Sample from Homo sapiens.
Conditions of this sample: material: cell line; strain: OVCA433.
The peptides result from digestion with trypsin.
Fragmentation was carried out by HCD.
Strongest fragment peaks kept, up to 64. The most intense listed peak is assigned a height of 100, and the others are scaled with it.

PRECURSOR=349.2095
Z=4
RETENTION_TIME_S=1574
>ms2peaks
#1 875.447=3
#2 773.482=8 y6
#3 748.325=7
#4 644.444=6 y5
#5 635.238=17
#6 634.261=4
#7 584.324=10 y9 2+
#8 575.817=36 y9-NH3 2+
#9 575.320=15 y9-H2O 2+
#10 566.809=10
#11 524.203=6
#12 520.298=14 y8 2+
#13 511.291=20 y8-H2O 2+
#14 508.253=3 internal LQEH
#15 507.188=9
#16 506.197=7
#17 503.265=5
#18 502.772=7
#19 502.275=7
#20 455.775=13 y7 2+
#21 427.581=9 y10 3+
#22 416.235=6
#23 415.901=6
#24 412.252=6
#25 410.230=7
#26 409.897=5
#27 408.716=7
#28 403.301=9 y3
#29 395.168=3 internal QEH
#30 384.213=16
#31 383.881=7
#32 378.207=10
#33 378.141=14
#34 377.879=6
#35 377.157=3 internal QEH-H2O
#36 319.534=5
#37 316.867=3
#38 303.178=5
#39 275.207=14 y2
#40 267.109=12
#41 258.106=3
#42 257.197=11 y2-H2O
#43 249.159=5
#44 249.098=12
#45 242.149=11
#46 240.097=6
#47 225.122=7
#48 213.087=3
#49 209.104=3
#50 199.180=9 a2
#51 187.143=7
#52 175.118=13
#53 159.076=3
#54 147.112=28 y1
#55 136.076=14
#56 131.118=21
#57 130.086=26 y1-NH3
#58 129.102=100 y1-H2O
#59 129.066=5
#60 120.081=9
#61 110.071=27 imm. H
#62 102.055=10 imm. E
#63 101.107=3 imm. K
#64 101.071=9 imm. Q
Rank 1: ILQEHEQIKKK
Certainty: 0.99
PTMs: none; Molecular formula: C62H108N18O18; Monoisotopic mass: 1392.8089 Da; Explained intensity: 54%; Cleavages seen: 9 of 10; Organism: Homo sapiens; Measured neutral mass: 1392.809 Da; Order not shown by the fragments: Q7-I8